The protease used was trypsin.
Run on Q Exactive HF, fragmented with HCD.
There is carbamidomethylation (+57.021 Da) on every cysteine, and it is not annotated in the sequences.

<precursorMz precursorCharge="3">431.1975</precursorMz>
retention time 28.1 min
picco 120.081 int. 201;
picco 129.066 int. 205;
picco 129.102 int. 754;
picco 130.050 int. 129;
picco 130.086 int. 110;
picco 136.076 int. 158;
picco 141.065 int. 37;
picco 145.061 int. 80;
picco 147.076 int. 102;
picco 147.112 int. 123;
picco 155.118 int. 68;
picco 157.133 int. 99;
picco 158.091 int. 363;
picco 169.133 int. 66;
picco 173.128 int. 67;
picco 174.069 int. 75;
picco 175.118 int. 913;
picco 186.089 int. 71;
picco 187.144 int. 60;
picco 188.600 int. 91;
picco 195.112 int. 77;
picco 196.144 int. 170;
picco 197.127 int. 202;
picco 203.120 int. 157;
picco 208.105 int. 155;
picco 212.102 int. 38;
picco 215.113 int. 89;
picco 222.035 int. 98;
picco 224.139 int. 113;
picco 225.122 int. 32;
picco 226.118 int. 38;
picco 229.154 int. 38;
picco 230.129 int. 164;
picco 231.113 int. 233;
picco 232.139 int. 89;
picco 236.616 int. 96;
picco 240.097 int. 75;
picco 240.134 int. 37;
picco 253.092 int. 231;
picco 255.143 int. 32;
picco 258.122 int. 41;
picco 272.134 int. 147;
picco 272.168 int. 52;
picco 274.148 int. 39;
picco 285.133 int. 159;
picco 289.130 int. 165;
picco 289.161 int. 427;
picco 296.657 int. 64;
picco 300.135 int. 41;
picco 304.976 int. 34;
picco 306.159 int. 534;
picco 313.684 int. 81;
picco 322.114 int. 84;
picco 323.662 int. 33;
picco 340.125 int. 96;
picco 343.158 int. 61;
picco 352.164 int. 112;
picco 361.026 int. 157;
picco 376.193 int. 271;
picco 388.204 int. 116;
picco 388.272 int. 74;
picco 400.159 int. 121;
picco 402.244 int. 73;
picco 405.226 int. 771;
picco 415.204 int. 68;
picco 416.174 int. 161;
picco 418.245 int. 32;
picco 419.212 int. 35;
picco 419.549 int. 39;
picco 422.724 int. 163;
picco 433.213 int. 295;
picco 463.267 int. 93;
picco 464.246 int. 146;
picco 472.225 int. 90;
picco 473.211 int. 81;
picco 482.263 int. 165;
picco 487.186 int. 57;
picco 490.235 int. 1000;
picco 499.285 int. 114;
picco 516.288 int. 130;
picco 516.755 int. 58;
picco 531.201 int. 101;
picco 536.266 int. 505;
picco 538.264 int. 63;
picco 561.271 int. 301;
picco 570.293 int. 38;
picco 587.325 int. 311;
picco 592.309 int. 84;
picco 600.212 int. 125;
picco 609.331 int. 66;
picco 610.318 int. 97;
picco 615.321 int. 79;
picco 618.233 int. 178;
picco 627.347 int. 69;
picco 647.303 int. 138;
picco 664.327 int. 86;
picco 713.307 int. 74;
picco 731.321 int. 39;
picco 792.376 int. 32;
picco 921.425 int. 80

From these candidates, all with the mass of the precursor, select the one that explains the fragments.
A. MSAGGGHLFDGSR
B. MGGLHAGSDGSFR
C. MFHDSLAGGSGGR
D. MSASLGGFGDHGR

C

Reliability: confident, 99%
What each peak is: 490.24: y6, 175.12: y1, 289.16: y3, 158.09: y1-NH3, 561.27: y7, 433.21: y5, 376.19: y4, 120.08: immonium F, 618.23: b5, 416.17: b3, 208.11: y5-H2O 2+, 272.13: y3-NH3, 400.16: int(FHD), 531.20: b4, 236.62: y6-H2O 2+, 340.13: int(HDS), 188.60: y4 2+, 472.23: y6-H2O, 215.11: y2-NH3, 232.14: y2, 322.11: int(HDS-H2O), 473.21: y6-NH3, 713.31: b6-H2O, 415.20: y5-H2O, 731.32: b6
Probably co-isolated: QLKEQQMVMR/3 at m/z 430.89, with 306.16: y2, 405.23: y3, 499.29: b4, 536.27: y4, 627.35: b5, 664.33: y5, 921.43: y7